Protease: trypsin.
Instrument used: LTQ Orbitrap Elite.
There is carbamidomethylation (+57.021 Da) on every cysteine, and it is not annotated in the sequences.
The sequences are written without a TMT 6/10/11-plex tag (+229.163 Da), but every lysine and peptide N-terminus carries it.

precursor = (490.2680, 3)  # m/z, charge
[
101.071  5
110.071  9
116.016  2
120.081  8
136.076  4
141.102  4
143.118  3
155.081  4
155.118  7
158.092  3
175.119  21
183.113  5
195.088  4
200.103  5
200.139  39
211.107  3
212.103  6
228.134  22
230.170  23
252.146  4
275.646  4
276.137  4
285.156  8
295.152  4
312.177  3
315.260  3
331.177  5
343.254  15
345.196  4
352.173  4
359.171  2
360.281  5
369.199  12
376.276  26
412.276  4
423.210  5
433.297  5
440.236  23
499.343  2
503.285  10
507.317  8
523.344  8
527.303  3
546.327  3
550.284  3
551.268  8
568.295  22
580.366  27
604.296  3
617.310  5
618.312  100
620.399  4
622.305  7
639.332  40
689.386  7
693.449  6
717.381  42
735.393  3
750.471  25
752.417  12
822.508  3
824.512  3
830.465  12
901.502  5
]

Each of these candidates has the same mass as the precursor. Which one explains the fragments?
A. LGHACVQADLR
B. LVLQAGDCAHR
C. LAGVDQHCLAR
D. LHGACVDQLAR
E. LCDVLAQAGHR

Result: E, LCDVLAQAGHR. Count the b and y ions that match: 2 for A, 3 for B, 2 for C, 2 for D and 13 for E.

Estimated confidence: 0.99
Ions assigned:
imm Q 101.071
imm H 110.071
y1-17 158.092
y1 175.119
internal-GH 195.088
internal-AQ 200.103
tag ion 230.170
y5-17^2 276.137
y2-17 295.152
y2 312.177
a1 315.260
b1 343.254
y3-17 352.173
y3 369.199
y4-17 423.210
y4 440.236
b2 503.285
y5-17 551.268
y5 568.295
b3 618.312
y6-17 622.305
y6 639.332
a4 689.386
b4 717.381
y7-17 735.393
y7 752.417
b5 830.465
b6 901.502